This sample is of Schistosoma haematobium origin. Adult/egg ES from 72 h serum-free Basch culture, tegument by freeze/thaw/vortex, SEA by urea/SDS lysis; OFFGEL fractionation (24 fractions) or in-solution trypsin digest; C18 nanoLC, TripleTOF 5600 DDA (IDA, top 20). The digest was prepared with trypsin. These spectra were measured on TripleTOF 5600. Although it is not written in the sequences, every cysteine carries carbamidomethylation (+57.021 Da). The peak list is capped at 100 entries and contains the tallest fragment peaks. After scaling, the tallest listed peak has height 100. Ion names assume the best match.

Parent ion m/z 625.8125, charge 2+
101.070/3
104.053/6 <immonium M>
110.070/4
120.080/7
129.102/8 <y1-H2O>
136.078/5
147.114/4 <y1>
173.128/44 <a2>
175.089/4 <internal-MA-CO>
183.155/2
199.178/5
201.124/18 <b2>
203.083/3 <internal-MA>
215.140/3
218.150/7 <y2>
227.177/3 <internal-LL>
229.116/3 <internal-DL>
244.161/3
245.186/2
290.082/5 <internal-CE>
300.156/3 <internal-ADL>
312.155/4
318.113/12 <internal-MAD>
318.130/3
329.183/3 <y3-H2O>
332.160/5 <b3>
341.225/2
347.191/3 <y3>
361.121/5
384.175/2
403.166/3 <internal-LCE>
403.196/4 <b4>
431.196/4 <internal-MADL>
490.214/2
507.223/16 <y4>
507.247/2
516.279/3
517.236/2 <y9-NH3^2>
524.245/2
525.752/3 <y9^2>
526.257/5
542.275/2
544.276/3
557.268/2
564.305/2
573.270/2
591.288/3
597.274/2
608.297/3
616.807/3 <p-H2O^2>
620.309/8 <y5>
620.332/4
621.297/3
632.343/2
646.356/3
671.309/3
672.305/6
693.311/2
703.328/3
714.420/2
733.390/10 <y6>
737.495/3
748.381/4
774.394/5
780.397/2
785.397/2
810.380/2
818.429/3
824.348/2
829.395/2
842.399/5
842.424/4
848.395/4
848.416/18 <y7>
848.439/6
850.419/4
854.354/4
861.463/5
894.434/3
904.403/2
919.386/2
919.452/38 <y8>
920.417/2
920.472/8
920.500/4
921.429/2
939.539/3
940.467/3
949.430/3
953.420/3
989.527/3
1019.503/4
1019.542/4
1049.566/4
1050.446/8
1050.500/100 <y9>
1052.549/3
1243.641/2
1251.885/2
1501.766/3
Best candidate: TVMADLLCEAK
Certainty: very strong, 99%
Error: +4.6 ppm | Matched intensity: 59% | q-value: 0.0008